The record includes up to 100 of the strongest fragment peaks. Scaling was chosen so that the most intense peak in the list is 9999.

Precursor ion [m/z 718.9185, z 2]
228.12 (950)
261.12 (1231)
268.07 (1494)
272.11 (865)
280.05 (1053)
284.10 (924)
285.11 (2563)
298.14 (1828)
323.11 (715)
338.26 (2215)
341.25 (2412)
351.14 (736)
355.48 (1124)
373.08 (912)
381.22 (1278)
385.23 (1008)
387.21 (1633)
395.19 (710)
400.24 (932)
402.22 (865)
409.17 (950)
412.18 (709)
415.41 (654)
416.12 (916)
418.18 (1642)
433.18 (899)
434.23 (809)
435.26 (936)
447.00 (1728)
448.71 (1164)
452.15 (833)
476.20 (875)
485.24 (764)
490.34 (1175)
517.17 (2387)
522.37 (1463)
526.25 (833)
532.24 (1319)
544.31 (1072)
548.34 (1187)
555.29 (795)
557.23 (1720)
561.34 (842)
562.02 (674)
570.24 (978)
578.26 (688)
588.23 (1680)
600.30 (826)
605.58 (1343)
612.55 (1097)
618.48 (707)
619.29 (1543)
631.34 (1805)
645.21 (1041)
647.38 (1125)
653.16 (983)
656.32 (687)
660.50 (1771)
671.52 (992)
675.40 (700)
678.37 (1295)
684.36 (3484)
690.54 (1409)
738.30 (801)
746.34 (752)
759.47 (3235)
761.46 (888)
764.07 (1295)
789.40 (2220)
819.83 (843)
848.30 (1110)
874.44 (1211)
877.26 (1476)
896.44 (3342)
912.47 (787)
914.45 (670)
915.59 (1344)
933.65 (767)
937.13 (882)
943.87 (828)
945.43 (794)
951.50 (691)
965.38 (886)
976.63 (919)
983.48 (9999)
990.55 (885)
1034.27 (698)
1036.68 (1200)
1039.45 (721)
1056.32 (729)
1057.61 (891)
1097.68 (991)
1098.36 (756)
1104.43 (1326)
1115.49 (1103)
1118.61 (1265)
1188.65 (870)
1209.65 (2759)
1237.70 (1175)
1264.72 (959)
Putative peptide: VQLLSHGAALNSVK (high)
Mods: none
Chemical formula: C63H109N19O19
Calculated monoisotopic mass: 1435.8147 Da
Intensity explained: 27%
Cleavages seen: 7 of 13
Species: Leishmania donovani
Observed mass: 1435.822 Da
Residues the ladder does not order: V1-Q2, G7-A8, A9-L10, N11-K14
Fragment matches:
ion	m/z
b2	228.12
b3-18	323.11
b3	341.25
y9^2	448.71
y6	631.34
b6	678.37
y7-18	684.36
y8	759.47
b8-17	789.40
y9	896.44
y10	983.48
b10	990.55
y12	1209.65

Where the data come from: In terms of species, the sample is from Leishmania donovani. Sample details: strain: HU3; material: promastigote cells; time: mid-logarithmic growth phase; medium: RPMI with 10% fetal bovine serum and hemin. Peptides were generated by digestion with trypsin. The data come from LTQ Orbitrap Velos. Fragments were measured at unit resolution, so match them within 0.5 m/z.